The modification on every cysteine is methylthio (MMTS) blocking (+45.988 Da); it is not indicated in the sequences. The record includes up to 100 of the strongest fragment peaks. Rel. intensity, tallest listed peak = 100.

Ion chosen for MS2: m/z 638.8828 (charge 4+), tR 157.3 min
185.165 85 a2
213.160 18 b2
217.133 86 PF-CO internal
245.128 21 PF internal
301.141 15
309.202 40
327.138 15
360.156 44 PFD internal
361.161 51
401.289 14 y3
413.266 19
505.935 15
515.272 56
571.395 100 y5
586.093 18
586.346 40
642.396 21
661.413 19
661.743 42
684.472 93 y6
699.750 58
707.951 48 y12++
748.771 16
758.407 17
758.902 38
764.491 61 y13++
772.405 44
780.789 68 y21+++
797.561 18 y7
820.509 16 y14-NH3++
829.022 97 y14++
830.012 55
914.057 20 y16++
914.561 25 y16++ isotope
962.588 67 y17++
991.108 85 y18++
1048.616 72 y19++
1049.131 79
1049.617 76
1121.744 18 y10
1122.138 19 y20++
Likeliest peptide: LVPFDGPGLELHRPNLLLGLIIR (very strong)
Modified residues: none
Molecular formula: C120H198N32O29
Matched intensity: 59%
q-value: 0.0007
Protein's organism: Homo sapiens
Stretches of unproven order: L1-V2, G8-L9, H12-R13, P14-L16, G19-L20, I21-R23

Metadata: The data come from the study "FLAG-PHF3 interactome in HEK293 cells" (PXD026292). The analysed material came from Homo sapiens. The sample: strain: HEK293T; material: cells (anti-FLAG immunoprecipitate); time: 48 h after transfection; extract: glycine eluate, trypsin digest. Proteins were cut into peptides with trypsin. Acquisition: HCD on Q Exactive.